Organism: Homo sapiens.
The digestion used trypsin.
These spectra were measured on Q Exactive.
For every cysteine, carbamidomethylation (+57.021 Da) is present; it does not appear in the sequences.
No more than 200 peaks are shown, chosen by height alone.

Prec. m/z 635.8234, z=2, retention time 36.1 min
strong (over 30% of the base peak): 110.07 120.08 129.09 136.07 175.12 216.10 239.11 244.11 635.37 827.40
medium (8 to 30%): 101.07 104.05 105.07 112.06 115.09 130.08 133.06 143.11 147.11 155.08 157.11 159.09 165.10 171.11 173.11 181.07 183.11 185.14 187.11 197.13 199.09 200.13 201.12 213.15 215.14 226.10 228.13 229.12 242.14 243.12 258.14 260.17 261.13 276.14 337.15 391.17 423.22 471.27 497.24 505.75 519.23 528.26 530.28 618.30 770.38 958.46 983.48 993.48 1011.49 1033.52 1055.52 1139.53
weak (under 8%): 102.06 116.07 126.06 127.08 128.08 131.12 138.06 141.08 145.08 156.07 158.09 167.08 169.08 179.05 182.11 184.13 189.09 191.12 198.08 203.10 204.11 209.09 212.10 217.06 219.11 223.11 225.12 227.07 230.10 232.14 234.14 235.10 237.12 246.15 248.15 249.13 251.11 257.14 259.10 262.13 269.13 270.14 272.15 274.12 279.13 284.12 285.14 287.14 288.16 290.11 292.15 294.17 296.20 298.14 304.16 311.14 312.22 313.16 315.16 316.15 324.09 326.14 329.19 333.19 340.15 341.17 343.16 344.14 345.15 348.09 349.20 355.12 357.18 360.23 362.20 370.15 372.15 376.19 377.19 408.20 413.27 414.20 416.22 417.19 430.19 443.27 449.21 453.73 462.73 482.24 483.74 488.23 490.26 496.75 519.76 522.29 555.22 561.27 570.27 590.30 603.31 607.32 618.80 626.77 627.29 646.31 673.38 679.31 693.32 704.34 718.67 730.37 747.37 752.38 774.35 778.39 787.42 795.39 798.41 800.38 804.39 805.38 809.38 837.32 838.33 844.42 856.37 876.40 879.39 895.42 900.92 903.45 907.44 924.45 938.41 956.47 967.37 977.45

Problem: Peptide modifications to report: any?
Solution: Nope.

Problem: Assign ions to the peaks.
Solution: 800.38 y8+, 956.47 y9+ +R, 216.10 b2+ +SQ, 315.16 b3+ +V, 471.27 b4+ +R, 770.38 b7+ +PSD, 827.40 b8+ +G, 414.20 b8++, 924.45 b9+ +P, 462.73 b9++, 1011.49 b10+ +S, 1139.53 b11+ +Q, 570.27 b11++, 519.76 y10-NH3++, 198.08 b2-H2O+, 298.14 b3-NH3+, 752.38 b7-H2O+, 809.38 b8-H2O+, 907.44 b9-NH3+, 453.73 b9-H2O++, 993.48 b10-H2O+, 497.24 b10-H2O++, 561.27 b11-H2O++, 443.27 a4+, 983.48 a10+, 101.07 Imm-Q

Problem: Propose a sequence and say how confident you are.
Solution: SQVRPSDGPSQI (very strong, 99%)

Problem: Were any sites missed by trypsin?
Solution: No, none.

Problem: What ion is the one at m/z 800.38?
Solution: m/z 800.38 is identified as y8+, representing the last 8 residues (PSDGPSQI), charge 1+.